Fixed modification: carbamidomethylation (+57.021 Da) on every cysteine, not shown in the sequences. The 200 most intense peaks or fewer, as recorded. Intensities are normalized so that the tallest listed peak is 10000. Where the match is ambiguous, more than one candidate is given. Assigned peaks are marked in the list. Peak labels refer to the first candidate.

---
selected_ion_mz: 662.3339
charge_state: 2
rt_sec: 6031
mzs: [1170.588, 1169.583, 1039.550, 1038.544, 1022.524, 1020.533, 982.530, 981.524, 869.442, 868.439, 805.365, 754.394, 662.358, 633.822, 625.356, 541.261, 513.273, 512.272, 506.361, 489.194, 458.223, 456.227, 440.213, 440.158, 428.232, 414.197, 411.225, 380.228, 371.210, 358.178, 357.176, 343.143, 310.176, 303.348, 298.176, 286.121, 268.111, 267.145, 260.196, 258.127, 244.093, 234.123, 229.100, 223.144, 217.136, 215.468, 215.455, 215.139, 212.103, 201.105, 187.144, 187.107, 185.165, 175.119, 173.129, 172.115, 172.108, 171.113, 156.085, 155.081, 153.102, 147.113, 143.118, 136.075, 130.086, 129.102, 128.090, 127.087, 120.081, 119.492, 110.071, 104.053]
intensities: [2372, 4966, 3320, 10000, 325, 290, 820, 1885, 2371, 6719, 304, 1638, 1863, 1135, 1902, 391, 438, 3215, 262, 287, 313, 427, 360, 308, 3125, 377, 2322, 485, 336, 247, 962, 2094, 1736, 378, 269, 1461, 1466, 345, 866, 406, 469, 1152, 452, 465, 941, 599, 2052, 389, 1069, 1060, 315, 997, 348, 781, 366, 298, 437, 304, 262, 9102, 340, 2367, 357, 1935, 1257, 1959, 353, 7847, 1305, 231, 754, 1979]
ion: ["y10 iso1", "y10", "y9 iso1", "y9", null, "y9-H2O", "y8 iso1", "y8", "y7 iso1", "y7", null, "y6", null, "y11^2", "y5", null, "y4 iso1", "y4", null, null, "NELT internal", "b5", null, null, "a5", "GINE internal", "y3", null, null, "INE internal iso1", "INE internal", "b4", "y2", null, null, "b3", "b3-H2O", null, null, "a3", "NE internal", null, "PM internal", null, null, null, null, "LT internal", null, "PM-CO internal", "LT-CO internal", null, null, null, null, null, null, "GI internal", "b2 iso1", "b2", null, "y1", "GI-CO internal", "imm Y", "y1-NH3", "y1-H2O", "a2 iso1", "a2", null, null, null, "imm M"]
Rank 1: GPMGINELTTYK, very strong
Cleavages seen: 11 of 11 | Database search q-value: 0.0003 | Stretches of unproven order: none

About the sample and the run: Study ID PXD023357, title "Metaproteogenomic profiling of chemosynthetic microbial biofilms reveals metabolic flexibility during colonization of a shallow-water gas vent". Experimental condition: organism: microbial mat metagenome (Epsilon- and Gammaproteobacteria); material: filamentous microbial biofilm; setting: shallow-water marine gas vent, about 3 m depth; extract: total protein, Laemmli buffer and urea, in-gel trypsin digest; method: label-free nanoLC-MS/MS, C18, Q Exactive HF, data-dependent acquisition. Digest: trypsin.